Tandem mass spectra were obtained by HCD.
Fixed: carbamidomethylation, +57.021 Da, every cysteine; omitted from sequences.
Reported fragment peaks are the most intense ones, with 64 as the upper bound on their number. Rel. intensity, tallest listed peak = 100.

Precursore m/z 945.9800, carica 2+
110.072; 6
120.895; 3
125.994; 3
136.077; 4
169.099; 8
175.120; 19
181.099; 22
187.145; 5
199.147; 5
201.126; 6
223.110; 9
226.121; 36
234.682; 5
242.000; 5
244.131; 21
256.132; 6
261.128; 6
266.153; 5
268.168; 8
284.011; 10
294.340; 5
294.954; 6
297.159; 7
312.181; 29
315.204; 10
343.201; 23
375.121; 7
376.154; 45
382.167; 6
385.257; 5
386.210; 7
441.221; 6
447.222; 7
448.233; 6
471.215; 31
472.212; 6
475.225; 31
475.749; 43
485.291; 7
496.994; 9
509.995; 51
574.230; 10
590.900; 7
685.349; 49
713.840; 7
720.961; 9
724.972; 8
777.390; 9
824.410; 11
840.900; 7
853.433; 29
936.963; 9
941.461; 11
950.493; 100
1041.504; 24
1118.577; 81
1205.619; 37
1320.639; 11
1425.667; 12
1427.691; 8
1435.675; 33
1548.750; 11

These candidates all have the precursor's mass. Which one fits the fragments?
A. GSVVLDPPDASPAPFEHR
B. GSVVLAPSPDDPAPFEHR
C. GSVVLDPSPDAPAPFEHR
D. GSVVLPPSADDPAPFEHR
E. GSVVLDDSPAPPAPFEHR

Pick E, GSVVLDDSPAPPAPFEHR.

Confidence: 0.99
Fragment assignments:
950.493  y8
1118.577  y10
685.349  y5
1205.619  y11
226.121  b3-18
1435.675  y13
853.433  y7
312.181  y2
343.201  b4
244.131  b3
175.120  y1
941.461  b10
1548.750  y14
824.410  y15(2+)
1320.639  y12
315.204  a4
936.963  precursor-18(2+)
169.099  int(PA)
256.132  int(SPA)
441.221  y3
110.072  imm. H
266.153  int(PAP)
199.147  int(VV)